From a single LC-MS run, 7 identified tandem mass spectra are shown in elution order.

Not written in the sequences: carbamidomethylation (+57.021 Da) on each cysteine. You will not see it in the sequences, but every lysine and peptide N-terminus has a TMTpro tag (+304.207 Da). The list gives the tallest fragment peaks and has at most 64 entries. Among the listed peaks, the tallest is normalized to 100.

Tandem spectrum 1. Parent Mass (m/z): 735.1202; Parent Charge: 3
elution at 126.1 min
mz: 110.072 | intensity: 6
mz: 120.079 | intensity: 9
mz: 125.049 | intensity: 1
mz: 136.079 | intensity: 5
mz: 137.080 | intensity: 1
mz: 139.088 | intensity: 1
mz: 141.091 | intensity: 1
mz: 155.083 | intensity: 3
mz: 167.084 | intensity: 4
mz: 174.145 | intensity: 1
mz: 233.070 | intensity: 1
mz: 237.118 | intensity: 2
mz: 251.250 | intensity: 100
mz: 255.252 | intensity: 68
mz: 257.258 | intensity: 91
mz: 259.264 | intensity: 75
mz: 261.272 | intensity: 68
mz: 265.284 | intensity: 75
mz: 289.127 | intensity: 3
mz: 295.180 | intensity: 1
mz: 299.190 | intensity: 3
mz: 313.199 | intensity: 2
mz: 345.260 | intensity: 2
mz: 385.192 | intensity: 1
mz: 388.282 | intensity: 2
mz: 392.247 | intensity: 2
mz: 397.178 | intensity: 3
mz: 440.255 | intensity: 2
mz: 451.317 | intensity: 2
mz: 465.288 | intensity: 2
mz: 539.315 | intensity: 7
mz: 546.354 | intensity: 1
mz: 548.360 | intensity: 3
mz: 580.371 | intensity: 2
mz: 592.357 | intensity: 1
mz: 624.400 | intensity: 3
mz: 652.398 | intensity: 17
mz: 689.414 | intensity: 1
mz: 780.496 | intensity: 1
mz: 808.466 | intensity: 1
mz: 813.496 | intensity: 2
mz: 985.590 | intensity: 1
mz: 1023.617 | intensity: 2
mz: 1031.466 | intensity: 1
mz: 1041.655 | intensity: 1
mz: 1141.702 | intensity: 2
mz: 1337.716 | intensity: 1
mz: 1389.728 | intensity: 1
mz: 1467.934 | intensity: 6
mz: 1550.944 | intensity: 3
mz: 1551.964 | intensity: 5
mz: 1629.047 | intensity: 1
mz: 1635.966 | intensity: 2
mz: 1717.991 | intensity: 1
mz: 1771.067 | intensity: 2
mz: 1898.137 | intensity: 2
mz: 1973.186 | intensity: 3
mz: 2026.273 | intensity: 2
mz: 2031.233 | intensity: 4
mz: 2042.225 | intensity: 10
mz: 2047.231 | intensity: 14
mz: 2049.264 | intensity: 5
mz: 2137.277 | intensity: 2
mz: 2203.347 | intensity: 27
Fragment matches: 451.317 [y1+], 580.371 [y2+], 1141.702 [y4+], 1551.964 [y8+], 392.247 [b1+], 539.315 [b2+], 652.398 [b3+], 624.400 [a3+], 2203.347 [p+], 120.079 [imm. F]
Putative peptide: SFIPSLIEKEK
Posterior probability: 90%
Mods: only the fixed ones; Protein: Ribosome biogenesis protein BOP1 (Bop1, G3HWM5); Protein's organism: Cricetulus griseus; Precursor neutral mass: 2202.339 Da; Residues the ladder does not order: P4-I7, E8-K9

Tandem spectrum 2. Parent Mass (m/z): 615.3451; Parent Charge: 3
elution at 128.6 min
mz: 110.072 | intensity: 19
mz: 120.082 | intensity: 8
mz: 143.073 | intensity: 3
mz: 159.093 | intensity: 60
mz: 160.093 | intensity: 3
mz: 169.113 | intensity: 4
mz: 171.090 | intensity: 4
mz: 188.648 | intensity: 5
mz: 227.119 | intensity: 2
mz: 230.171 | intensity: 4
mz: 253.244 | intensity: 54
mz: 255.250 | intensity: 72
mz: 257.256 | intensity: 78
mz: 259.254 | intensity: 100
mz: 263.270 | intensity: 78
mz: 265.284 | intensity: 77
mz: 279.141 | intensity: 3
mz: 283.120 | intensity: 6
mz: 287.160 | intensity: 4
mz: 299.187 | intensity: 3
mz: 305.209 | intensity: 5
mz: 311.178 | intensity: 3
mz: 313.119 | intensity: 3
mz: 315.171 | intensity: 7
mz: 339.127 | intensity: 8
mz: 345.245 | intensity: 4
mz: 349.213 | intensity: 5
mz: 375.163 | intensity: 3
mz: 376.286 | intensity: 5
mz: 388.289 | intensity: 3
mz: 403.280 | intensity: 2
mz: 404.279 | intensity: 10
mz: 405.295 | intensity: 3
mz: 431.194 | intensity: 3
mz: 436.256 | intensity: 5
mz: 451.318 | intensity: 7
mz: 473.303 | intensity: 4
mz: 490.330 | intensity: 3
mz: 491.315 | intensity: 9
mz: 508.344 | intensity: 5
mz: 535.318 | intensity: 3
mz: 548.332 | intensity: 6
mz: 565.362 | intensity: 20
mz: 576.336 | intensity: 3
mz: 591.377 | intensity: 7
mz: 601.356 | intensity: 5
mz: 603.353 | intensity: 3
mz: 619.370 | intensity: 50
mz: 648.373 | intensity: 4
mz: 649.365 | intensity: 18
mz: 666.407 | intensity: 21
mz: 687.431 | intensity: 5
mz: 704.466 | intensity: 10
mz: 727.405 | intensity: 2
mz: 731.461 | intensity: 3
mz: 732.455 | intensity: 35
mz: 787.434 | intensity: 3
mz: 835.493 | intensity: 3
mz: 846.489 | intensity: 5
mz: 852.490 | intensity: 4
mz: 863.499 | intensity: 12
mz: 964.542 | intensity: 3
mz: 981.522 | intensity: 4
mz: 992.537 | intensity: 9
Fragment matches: 451.318 [y1+], 565.362 [y2+], 666.407 [y3+], 852.490 [y4+], 981.522 [y5+], 404.279 [b1+], 491.315 [b2+], 619.370 [b3+], 732.455 [b4+], 863.499 [b5+], 992.537 [b6+], 548.332 [y2-NH3+], 473.303 [b2-H2O+], 601.356 [b3-H2O+], 376.286 [a1+], 591.377 [a3+], 964.542 [a6+], 159.093 [imm. W]
Putative peptide: VSQLMEWTNK
Posterior probability: 99%
Mods: only the fixed ones; Precursor neutral mass: 1843.013 Da; Residues the ladder does not order: none

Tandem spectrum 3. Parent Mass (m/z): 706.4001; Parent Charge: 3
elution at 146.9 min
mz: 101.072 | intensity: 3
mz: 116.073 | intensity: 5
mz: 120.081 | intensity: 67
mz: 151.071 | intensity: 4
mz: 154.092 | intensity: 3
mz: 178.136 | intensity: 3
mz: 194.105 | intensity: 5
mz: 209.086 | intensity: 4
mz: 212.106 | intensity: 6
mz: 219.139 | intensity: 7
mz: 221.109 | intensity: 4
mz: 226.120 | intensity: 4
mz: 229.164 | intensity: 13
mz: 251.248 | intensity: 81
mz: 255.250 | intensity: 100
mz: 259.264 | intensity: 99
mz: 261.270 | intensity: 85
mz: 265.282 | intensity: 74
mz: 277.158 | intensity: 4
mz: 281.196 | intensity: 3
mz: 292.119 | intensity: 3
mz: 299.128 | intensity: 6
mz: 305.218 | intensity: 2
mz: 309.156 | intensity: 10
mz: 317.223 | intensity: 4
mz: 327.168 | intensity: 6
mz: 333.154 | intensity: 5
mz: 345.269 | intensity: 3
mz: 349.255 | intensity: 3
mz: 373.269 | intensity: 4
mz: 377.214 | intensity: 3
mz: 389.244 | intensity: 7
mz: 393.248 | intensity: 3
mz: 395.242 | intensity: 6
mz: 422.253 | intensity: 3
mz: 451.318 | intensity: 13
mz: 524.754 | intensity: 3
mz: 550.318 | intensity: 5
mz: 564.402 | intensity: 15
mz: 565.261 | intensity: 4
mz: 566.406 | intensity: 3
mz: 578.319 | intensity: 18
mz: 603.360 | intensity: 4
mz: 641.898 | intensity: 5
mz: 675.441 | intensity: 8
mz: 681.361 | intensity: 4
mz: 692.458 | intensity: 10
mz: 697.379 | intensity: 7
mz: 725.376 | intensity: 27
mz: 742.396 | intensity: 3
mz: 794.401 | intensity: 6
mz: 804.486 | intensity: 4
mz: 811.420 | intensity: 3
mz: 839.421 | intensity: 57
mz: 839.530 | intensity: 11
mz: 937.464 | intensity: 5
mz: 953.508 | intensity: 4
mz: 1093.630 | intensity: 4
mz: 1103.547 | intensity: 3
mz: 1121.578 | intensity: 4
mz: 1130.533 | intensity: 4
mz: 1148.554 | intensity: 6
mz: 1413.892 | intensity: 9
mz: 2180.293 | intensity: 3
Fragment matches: 451.318 [y1+], 564.402 [y2+], 692.458 [y3+], 839.530 [y4+], 725.376 [b4+], 839.421 [b5+], 675.441 [y3-NH3+], 1148.554 [b8-NH3+], 550.318 [a3+], 697.379 [a4+], 811.420 [a5+], 309.156 [PQT-H2O internal], 327.168 [PQT internal], 101.072 [imm. Q], 120.081 [imm. F]
Putative peptide: DGTFNPQTIFQIK
Posterior probability: 99%
Mods: only the fixed ones; Precursor neutral mass: 2116.178 Da; Residues the ladder does not order: D1-F4, P6-I9

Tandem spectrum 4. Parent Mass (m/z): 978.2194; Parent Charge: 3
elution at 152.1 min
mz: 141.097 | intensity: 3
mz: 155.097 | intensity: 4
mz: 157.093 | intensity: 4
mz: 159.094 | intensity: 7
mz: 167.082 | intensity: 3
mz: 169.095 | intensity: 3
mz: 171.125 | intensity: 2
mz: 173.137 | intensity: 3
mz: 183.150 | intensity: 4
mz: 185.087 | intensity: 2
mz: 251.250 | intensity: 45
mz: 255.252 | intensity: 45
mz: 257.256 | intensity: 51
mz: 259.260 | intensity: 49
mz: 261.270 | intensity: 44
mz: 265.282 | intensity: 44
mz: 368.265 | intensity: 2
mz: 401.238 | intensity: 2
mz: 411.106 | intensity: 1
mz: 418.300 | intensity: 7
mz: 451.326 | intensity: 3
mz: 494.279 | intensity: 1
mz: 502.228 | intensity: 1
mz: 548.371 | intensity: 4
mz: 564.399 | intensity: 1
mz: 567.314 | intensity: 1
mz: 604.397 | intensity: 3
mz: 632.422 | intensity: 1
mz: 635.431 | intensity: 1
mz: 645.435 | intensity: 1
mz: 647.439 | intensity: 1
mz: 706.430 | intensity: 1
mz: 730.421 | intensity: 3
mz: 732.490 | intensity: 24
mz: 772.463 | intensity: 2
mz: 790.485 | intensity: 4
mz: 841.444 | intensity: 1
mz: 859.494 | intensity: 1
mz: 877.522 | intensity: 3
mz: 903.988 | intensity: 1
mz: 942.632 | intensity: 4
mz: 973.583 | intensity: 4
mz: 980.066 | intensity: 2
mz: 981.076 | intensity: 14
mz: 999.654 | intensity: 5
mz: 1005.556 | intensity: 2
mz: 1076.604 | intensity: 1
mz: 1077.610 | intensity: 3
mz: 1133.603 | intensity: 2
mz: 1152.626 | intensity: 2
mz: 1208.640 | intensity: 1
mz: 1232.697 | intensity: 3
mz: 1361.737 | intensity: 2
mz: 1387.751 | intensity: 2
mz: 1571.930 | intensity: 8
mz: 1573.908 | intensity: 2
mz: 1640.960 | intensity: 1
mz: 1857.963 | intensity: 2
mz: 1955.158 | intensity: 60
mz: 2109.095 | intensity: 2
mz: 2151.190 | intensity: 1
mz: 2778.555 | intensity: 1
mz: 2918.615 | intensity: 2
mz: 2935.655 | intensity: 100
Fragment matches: 451.326 [y1+], 564.399 [y2+], 635.431 [y3+], 732.490 [y4+], 942.632 [y6+], 999.654 [y7+], 1571.930 [y13+], 1208.640 [y21++], 418.300 [b1+], 604.397 [b3+], 790.485 [b4+], 877.522 [b5+], 1005.556 [b6+], 1076.604 [b7+], 1232.697 [b9+], 1361.737 [b10+], 772.463 [b4-H2O+], 859.494 [b5-H2O+], 159.094 [imm. W]
Putative peptide: IVSWSQAGVEPSIM(ox)GAGPIPAIK
Posterior probability: 90%
Mods: oxidation on M14; Protein: Acetyl-CoA acetyltransferase, cytosolic (LOC100760000, G3HGP4); Protein's organism: Cricetulus griseus; Precursor neutral mass: 2931.636 Da; Residues the ladder does not order: G8-V9, P11-A16, P18-I19

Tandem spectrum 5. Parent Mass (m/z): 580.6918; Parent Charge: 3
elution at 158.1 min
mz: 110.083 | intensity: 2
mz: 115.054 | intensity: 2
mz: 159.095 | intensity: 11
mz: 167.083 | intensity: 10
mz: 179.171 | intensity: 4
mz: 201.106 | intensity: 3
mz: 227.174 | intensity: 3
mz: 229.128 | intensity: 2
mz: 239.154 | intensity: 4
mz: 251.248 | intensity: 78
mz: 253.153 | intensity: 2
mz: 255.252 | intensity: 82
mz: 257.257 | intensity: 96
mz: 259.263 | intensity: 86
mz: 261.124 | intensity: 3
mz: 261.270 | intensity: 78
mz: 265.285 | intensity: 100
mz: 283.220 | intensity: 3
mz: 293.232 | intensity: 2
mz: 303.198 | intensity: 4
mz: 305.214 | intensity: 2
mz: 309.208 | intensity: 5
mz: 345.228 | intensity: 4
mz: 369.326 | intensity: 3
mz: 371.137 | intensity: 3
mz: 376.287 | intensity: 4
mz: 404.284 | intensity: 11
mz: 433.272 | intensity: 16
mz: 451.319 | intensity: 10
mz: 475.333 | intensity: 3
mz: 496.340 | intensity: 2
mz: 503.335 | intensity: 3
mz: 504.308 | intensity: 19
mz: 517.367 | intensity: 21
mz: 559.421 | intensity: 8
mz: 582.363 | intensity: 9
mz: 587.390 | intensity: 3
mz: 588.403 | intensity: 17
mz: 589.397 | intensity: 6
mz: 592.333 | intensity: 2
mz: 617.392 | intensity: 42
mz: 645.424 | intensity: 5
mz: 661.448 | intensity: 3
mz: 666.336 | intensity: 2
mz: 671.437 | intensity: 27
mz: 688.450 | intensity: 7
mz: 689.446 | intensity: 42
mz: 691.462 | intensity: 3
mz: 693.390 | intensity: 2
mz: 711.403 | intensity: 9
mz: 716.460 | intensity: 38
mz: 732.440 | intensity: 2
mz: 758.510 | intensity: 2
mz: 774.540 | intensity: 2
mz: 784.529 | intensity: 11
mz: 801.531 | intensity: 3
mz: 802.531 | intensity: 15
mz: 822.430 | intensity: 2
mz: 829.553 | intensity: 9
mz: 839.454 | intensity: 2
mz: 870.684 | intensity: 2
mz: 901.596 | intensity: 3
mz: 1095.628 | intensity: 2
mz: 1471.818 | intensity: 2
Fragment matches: 451.319 [y1+], 582.363 [y2+], 711.403 [y3+], 839.454 [y4+], 404.284 [b1+], 517.367 [b2+], 588.403 [b3+], 689.446 [b4+], 802.531 [b5+], 901.596 [b6+], 693.390 [y3-H2O+], 822.430 [y4-NH3+], 671.437 [b4-H2O+], 784.529 [b5-H2O+], 376.287 [a1+], 774.540 [a5+], 305.214 [cleaved tag]
Putative peptide: VLATLVQEMK
Posterior probability: 99%
Mods: only the fixed ones; Precursor neutral mass: 1739.054 Da; Residues the ladder does not order: none

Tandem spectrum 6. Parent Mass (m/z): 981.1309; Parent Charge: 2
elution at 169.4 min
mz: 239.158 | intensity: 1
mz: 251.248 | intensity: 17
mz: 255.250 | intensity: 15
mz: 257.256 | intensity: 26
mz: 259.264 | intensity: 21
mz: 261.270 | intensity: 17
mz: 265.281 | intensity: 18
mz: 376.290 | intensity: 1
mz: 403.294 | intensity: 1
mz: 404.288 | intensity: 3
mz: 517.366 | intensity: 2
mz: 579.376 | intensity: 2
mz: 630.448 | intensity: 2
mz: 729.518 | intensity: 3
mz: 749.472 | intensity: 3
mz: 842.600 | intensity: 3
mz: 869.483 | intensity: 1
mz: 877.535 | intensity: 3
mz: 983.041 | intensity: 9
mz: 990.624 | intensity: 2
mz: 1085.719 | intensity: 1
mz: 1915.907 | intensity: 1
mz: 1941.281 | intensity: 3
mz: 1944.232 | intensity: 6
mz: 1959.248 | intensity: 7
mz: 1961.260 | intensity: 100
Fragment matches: 579.376 [y2+], 749.472 [y4+], 877.535 [y5+], 990.624 [y6+], 404.288 [b1+], 517.366 [b2+], 630.448 [b3+], 729.518 [b4+], 842.600 [b5+], 376.290 [a1+], 1961.260 [p+]
Putative peptide: VLLVLELQGLQK
Posterior probability: 90%
Mods: only the fixed ones; Precursor neutral mass: 1960.247 Da; Residues the ladder does not order: G9-L10, Q11-K12

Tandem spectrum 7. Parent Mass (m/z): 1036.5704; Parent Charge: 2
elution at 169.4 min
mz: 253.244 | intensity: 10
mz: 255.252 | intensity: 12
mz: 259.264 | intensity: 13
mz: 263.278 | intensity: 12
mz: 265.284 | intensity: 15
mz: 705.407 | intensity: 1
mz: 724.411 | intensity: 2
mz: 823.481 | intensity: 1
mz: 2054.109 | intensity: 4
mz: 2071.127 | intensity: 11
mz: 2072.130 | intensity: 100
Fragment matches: 724.411 [y4+], 823.481 [y5+], 705.407 [b4+], 2072.130 [p+]
Putative peptide: ALTDLMNWVSEGK
Posterior probability: 90%
Mods: only the fixed ones; Precursor neutral mass: 2071.126 Da; Residues the ladder does not order: A1-D4, L5-W8, S10-K13

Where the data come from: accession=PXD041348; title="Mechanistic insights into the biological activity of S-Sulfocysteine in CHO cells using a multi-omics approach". The sample material stems from Cricetulus griseus. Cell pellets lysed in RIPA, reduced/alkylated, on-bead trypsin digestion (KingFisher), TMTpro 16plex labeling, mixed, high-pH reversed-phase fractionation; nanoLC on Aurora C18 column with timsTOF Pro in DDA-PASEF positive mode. Experimental condition: run type: fraction series; strain: CHO-K1 GS; material: cells; extract: tryptic peptides, high pH reversed-phase fraction; fraction: fraction 4. The protein sample was treated with trypsin for digestion. Instrument used: timsTOF Pro.